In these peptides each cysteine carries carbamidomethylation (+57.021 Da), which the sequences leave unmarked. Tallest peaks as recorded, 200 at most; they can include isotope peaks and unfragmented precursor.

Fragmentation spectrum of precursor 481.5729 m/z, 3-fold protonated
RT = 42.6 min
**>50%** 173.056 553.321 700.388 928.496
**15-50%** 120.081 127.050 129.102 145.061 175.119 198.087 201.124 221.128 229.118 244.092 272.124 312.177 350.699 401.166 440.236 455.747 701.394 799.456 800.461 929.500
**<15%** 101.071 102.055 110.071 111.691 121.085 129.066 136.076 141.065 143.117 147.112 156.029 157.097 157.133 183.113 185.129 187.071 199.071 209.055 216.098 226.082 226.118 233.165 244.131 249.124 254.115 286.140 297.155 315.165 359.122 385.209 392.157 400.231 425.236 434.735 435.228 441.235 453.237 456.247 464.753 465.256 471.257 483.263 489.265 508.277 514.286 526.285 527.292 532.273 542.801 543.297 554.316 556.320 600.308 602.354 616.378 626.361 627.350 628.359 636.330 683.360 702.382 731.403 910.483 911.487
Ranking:
* DGADGVEVFLQHR - 0.99
Modifications: none
Elemental formula: C62H95N19O21
Calculated monoisotopic mass: 1441.6950 Da
Explained intensity: 79%
Cleavages seen: 11 of 12
Protein: Nudix hydrolase domain-containing protein (RAM_45380, A0A9R0P7G5)
Taxon: Amycolatopsis mediterranei
Precursor neutral mass: 1441.697 Da
What each peak is:
101.071: immonium Q
102.055: immonium E
110.071: immonium H
120.081: immonium F
121.085: immonium F iso1
129.066: internal GA
129.102: internal GV-CO
145.061: a2
157.097: internal GV
173.056: b2
175.119: y1
187.071: internal AD
201.124: internal VE-CO
216.098: a3
226.082: b3-H2O
229.118: internal VE
244.092: b3
272.124: internal DGV
286.140: internal GVE
312.177: y2
350.699: y5^2+
359.122: b4
385.209: internal GVEV
400.231: y6^2+
401.166: internal DGVE
440.236: y3
441.235: y3 iso1
455.747: y7-H2O^2+
456.247: y7-H2O^2+ iso1
464.753: y7^2+
465.256: y7^2+ iso1
514.286: y8^2+
542.801: y9^2+
553.321: y4
600.308: y10^2+
683.360: y5-NH3
700.388: y5
701.394: y5 iso1
799.456: y6
800.461: y6 iso1
910.483: y7-H2O
911.487: y7-H2O iso1
928.496: y7
929.500: y7 iso1

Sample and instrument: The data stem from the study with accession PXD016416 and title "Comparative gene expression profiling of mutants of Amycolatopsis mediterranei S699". The biological material was derived from Amycolatopsis mediterranei S699. Experimental condition: material: cells. Peptides were generated by digestion with trypsin. MS used: Q Exactive.